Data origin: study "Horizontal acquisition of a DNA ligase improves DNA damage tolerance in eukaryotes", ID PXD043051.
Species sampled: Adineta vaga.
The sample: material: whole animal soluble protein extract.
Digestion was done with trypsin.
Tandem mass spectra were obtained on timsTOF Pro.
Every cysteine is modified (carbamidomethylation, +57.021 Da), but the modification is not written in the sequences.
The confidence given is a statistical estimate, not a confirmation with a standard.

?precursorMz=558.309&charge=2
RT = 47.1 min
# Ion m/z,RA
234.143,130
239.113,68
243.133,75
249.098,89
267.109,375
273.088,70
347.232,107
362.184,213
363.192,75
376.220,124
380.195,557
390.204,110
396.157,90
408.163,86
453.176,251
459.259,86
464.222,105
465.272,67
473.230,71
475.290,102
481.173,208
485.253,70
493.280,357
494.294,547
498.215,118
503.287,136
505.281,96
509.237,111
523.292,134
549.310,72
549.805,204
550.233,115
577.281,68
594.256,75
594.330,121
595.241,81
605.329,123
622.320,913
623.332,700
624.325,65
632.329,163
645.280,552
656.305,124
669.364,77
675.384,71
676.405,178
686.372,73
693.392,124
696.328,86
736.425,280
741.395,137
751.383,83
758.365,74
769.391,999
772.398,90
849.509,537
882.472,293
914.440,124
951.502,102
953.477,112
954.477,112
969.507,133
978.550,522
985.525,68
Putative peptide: unassigned
Observed mass: 1114.603 Da